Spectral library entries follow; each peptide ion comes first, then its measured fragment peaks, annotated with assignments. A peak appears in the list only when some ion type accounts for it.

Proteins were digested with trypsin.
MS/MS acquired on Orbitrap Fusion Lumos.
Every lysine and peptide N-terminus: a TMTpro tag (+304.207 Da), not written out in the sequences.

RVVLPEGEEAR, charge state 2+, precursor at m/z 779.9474
175.119 : 11% y1 | 229.130 : 3% y2-NH3 | 246.156 : 24% y2 | 375.199 : 12% y3 | 461.317 : 8% b1 | 543.358 : 2% b2-NH3 | 561.262 : 16% y5 | 592.851 : 4% b8^2 |
642.429 : 5% b3-NH3 | 648.363 : 2% b9-H2O^2 | 657.374 : 10% b9^2 | 692.895 : 3% b10^2 | 755.512 : 5% b4-NH3 | 770.942 : 8% p-H2O^2 | 771.434 : 100% p-NH3^2 | 787.355 : 6% y7 |
900.442 : 6% y8 | 970.638 : 4% a6 | 998.628 : 10% b6 | 999.513 : 7% y9 | 1098.580 : 12% y10 | 1156.704 : 5% a8 | 1184.695 : 10% b8 | 1285.740 : 12% a9 |
1313.740 : 20% b9
Posterior probability: 0.99

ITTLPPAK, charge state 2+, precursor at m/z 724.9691
305.214 : 13% whole tag | 358.737 : 3% y4^2 | 390.304 : 9% a1 | 418.298 : 18% b1 | 451.320 : 10% y1 | 519.345 : 10% b2 | 522.360 : 4% y2 | 602.382 : 10% b3-H2O |
619.409 : 15% y3 | 620.394 : 27% b3 | 705.481 : 9% a4 | 715.466 : 11% b4-H2O | 716.462 : 100% y4 | 733.477 : 32% b4 | 829.540 : 5% y5 | 1031.643 : 4% y7
Posterior probability: 0.99